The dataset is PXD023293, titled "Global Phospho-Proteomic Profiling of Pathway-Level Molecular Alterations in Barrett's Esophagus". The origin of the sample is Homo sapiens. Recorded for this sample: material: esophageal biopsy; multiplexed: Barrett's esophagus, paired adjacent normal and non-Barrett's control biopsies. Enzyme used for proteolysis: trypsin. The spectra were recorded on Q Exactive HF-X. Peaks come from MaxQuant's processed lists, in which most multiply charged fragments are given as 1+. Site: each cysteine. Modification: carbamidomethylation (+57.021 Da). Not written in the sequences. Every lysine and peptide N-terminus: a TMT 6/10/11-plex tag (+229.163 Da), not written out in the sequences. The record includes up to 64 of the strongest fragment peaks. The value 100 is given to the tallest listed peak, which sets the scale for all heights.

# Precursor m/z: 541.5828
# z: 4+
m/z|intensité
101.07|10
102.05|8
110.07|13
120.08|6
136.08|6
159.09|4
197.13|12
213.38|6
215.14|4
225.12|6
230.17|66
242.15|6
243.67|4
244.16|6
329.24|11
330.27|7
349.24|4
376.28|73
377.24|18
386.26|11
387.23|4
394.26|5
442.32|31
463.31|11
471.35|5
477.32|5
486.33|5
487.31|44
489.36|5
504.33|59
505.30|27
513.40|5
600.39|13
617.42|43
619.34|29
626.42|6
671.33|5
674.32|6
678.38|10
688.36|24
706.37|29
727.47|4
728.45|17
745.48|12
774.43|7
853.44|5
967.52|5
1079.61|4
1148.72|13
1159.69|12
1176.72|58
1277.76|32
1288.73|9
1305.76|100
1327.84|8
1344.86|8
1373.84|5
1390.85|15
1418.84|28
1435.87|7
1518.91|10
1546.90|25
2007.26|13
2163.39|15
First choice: FQNSLKELQLQK
Match probability: 0.99
Modified residues: only the fixed ones | Elemental formula: C90[13C]12H170N21[15N]3O26 | Calculated monoisotopic mass: 2162.3032 Da | Precursor error: -0.5 ppm | Matched intensity: 79% | Bond coverage: 11 of 11 | Protein: Desmoplakin (DSP, P15924) | Organism: Homo sapiens | Order not shown by the fragments: none
Labelled peaks: 376.28: y1, 504.33: y2, 617.42: y3, 745.48: y4, 1344.86: y7, 377.24: b1, 505.30: b2, 619.34: b3, 706.37: b4, 1176.72: b6, 1305.76: b7, 1418.84: b8, 1546.90: b9, 486.33: y2-H2O, 487.31: y2-NH3, 244.16: y2-NH3++, 600.39: y3-NH3, 727.47: y4-H2O, 728.45: y4-NH3, 1327.84: y7-NH3, 688.36: b4-H2O, 1159.69: b6-NH3, 1288.73: b7-NH3, 349.24: a1, 678.38: a4, 1148.72: a6, 1277.76: a7, 1390.85: a8, 1518.91: a9, 242.15: internal-LQ, 471.35: internal-LK, 101.07: imm Q, 102.05: imm E, 120.08: imm F, 230.17: cleaved tag